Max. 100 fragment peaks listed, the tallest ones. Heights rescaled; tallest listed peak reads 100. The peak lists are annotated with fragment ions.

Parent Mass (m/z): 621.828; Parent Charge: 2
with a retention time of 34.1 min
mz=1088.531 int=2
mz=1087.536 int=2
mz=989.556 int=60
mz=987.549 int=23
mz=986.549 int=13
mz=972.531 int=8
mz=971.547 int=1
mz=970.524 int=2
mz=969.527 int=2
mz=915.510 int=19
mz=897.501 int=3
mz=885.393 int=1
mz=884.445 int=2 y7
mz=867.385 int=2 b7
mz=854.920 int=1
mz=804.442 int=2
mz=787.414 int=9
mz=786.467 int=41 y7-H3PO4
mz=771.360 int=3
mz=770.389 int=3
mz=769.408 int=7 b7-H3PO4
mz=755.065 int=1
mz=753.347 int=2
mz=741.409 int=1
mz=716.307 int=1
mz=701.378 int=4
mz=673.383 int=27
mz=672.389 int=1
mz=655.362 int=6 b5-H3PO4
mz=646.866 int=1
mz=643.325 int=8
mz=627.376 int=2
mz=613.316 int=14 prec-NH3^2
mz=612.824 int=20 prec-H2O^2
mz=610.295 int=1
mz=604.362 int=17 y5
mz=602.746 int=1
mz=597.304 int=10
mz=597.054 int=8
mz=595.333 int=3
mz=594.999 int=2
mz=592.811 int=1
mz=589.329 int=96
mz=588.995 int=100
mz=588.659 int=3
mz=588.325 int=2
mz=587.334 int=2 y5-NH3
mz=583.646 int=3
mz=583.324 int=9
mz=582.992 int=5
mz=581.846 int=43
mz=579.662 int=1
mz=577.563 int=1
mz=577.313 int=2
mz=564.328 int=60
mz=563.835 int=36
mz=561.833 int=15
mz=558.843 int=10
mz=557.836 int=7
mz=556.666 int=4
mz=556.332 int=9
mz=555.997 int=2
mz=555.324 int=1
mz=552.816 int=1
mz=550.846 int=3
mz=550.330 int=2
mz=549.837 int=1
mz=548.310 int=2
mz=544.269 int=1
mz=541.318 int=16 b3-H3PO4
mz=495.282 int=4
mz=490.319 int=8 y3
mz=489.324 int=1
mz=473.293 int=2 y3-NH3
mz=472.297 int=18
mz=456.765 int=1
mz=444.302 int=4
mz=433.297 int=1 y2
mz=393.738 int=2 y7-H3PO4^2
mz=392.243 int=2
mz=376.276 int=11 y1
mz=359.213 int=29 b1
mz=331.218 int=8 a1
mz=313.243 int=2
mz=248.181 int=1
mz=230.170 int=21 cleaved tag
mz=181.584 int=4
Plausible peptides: {"[TMT6plex]-ET[Phospho]VGGGGK[TMT6plex]": "65%", "[TMT6plex]-ET[Phospho]GVGGGK[TMT6plex]": "10%"}
Two adjacent residues could be the other way round.
Neutral mass: 1241.641 Da

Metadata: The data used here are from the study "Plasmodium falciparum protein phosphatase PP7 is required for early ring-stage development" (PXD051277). The sample originates from Plasmodium falciparum 3D7. The sample: strain: 3D7 DiCre PP7-HA:loxP; material: schizonts (saponin-lysed parasite pellet); medium: RPMI 1640 with Albumax II in human erythrocytes; extract: SMOAC phosphopeptide enrichment, basic reversed-phase fractionation; tmt channels: vehicle (DMSO) vs rapamycin-induced PP7 disruption, 5 each; fraction: fraction 4. The digestion used trypsin. These are CID spectra acquired on Orbitrap Eclipse.